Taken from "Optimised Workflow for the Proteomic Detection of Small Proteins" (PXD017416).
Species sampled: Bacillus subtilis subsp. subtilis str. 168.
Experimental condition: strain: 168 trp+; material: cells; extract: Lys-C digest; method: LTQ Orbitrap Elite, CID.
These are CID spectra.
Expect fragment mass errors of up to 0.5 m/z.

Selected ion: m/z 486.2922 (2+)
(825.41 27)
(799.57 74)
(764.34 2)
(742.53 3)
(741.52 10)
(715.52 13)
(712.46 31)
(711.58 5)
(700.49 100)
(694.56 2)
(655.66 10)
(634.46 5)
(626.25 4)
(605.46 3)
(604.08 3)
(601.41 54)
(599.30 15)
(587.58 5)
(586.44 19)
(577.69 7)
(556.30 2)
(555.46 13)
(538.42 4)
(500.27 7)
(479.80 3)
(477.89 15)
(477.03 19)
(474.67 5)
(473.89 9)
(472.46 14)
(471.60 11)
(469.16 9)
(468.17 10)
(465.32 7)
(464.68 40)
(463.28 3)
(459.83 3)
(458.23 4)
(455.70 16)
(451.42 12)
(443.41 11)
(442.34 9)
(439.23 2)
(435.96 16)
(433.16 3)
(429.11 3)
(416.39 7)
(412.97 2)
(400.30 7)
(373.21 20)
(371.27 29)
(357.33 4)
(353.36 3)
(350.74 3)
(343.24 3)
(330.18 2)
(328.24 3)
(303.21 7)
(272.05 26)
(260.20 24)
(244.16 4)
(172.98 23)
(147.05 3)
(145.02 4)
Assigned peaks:
ion	m/z
y1	147.05
y2	260.20
y3	373.21
y4	472.46
y5	601.41
y6	700.49
y7	799.57
b1	172.98
b2	272.05
b3	371.27
b4	500.27
b5	599.30
b6	712.46
b7	825.41
a1	145.02
a2	244.16
a3	343.24
Proposed sequence: (carb)-EVVEVLIK, probability 0.90
Modified residues: carbamylation on the N-terminus
Calculated monoisotopic mass: 970.5699 Da
Mass error: -0.1 ppm
Intensity explained: 56%
Backbone bonds with an ion: 7 of 7
Source protein: Sulfate adenylyltransferase (sat, O34764)
Organism: Bacillus subtilis
Precursor neutral mass: 970.570 Da
Stretches of unproven order: none